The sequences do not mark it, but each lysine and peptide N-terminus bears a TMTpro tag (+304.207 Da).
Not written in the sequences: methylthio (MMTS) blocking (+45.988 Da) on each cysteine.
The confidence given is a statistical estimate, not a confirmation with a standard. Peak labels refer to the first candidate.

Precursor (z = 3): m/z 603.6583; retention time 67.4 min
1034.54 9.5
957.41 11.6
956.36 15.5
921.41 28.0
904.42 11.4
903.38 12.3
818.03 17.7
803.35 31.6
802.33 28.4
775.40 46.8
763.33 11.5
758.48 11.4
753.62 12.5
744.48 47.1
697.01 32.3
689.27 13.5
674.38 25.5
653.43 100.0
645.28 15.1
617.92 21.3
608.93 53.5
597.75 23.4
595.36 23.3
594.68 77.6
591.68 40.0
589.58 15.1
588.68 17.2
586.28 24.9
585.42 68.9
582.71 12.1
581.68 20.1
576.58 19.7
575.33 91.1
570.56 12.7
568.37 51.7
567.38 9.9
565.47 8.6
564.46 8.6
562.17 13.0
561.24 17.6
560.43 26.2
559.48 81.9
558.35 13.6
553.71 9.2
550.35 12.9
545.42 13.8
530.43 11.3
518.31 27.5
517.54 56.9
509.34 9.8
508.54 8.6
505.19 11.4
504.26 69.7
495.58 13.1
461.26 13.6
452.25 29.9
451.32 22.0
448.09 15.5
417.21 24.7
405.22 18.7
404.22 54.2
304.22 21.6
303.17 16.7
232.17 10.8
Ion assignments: 304.22: y2, 417.21: y3, 504.26: y4, 575.33: y5, 674.38: y6, 775.40: y7, 763.33: b4, 921.41: b6, 1034.54: b7, 517.54: b7(2+), 568.37: b8(2+), 617.92: b9(2+), 653.43: b10(2+), 697.01: b11(2+), 753.62: b12(2+), 818.03: b13(2+), 903.38: b6-18, 559.48: b8-18(2+), 608.93: b9-18(2+), 744.48: b12-18(2+), 597.75: p-18(3+), 505.19: y4 M+1
Assignment: DVDETGITVASLER
Certainty: 99%
Theoretical neutral mass: 1807.9488 Da
Backbone bonds with an ion: 9 of 13
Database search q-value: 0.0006
Source protein: Zinc finger CCCH domain-containing protein 15 (ZC3H15, Q8WU90)
Precursor neutral mass: 1807.953 Da
Residues the ladder does not order: D1-E4, T5-G6

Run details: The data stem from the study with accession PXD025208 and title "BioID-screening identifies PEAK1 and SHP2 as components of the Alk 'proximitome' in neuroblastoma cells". The sample comes from Homo sapiens. Recorded for this sample: strain: neuroblastoma cell line expressing inducible ALK-BirA*; material: cells; extract: streptavidin pull-down of biotinylated proteins. Protein cleavage by trypsin. The fragmentation method was CID, and the measurements were made on Orbitrap Fusion Lumos. Fragment m/z values are accurate only to about 0.5.